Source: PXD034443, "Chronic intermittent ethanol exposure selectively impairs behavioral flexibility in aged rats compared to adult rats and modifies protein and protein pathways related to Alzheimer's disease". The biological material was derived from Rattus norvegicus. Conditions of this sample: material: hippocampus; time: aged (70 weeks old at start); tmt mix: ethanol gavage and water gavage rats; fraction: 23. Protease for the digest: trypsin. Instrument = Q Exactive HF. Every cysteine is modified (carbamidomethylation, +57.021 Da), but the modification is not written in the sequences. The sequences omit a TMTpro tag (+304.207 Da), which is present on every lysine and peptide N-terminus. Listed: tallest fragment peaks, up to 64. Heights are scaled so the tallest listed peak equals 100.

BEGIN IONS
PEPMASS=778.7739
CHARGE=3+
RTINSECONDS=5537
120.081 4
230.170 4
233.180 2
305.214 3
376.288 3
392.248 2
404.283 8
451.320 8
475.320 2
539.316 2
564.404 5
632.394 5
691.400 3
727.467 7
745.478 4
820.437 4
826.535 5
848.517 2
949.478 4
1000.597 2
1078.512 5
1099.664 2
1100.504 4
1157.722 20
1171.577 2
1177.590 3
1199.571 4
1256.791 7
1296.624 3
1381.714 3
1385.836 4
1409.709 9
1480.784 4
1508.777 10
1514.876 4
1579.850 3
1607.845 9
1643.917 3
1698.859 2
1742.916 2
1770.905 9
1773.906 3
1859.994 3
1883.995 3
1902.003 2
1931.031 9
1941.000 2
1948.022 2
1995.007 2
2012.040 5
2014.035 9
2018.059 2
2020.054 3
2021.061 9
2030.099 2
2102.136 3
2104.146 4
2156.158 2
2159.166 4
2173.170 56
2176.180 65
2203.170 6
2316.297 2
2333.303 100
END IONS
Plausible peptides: no peptide assigned
Observed mass: 2333.300 Da